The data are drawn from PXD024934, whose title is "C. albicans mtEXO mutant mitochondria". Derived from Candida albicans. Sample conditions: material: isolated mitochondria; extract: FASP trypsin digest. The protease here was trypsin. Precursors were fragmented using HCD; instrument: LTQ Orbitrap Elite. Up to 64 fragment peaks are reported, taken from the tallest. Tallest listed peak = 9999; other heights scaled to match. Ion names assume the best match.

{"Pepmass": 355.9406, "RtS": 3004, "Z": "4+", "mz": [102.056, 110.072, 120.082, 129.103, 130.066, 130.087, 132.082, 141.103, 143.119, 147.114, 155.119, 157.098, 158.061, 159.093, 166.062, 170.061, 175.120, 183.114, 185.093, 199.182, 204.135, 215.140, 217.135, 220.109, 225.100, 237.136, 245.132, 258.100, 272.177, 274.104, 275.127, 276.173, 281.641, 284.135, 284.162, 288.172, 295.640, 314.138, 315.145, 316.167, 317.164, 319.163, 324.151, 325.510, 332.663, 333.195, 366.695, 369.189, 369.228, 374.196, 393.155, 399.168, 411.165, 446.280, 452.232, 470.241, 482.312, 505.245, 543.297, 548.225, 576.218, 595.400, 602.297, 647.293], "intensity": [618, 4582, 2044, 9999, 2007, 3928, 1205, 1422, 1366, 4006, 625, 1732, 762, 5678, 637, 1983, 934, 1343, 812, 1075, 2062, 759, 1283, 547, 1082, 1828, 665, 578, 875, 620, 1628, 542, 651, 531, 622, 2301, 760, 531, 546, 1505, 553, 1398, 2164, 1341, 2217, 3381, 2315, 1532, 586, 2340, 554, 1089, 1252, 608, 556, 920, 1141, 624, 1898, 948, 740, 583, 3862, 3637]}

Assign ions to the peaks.
  147.114 y(1) +K
  333.195 y(2) +W
  446.280 y(3) +L
  237.136 b(2) +VH
  374.196 b(3) +H
  295.640 b(5)(2+) +SE
  647.293 b(6) +G
  324.151 b(6)(2+)
  129.103 y(1)-H2O
  130.087 y(1)-NH3
  316.167 y(2)-NH3
  543.297 y(4)-NH3
  315.145 b(6)-H2O(2+)
  274.104 internal SEG
  411.165 internal HSEG
  102.056 imm. E
  110.072 imm. H
  159.093 imm. W

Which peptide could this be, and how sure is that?
VHHSEGITNLWK (very high)

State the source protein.
Cytochrome c oxidase subunit (COX13, Q5ALV9), residues 47 to 58.

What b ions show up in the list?
b2, b3, b5 and b6.